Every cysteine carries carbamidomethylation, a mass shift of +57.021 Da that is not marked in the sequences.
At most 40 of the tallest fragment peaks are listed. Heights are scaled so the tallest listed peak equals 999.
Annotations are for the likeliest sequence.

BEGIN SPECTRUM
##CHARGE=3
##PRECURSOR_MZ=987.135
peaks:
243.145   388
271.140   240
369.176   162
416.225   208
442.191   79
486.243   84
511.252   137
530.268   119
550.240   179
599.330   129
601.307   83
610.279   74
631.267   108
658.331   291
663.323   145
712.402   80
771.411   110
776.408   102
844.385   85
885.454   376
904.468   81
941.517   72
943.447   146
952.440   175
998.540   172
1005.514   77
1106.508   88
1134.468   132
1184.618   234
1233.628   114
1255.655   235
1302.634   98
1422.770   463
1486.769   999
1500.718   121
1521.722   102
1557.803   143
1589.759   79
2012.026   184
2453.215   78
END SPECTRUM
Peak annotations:
* 943.45 = y7
* 1184.62 = y10 +GAL
* 1255.66 = y11 +A
* 1500.72 = y14 +MGG
* 952.44 = b20(2+)
* 844.39 = b17-NH3(2+)
* 1106.51 = b23-H2O(2+)
Leading candidate: YVHVSEVGNCIGSGMGGAGALRGM[Oxidation]HRDR, 0.50; or YVHVSEVGNCIGSGM[Oxidation]GGAGALRGMHRDR, 0.10
Observed mass: 2958.383 Da

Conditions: Species of origin: Verticillium dahliae JR2. Sample conditions: strain: JR2; material: mycelium; medium: simulated xylem medium; time: 2 days; extract: GFP pull-down eluate. Protein digestion was performed with trypsin. The peptides were measured on Q Exactive HF. Peaks come from MaxQuant's processed lists, in which most multiply charged fragments are given as 1+.